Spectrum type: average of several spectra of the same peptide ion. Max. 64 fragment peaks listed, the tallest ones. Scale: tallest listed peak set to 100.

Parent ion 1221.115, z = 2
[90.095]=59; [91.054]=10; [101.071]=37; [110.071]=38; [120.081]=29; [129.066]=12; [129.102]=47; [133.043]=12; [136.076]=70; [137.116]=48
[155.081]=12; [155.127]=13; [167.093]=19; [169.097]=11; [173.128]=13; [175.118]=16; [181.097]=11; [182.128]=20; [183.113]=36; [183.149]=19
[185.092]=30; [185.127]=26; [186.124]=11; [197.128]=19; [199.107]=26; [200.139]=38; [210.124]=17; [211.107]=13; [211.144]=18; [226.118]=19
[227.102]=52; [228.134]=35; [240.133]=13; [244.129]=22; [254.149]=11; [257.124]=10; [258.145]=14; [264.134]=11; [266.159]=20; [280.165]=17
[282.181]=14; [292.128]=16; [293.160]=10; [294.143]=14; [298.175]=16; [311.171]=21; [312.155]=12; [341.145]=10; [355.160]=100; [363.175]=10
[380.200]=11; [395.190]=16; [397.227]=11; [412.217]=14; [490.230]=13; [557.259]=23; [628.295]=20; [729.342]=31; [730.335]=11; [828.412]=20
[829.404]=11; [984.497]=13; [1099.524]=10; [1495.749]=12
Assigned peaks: 155.127 (y1); 397.227 (y3); 557.259 (y4); 628.295 (y5); 729.342 (y6); 828.412 (y7); 984.497 (y9); 228.134 (b2); 137.116 (y1-H2O); 266.159 (y2-NH3); 380.200 (y3-NH3); 210.124 (b2-H2O); 211.107 (b2-NH3); 311.171 (b3-H2O); 312.155 (b3-NH3); 412.217 (b4-H2O); 101.071 (a1); 200.139 (a2); 280.165 (internal-PLS-H2O); 298.175 (internal-PLS); 355.160 (internal-PEQ); 133.043 (immonium C(cam)); 136.076 (immonium Y); 730.335 (y6 13C); 829.404 (y7 13C)
Candidates: {"QVTTPEQYPLSVNGVVTAC[+57.0215]NQK[+8.0142]": 0.90}
Elemental formula: C98[13C]6H169N27[15N]2O36S | Calculated mass: 2440.2148 Da | Cleavages seen: 8 of 21 | Order not shown by the fragments: Q1-V2, T3-N13, G14-V15, N20-Q21

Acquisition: Species sampled: Escherichia coli. Precursor fragmentation: HCD.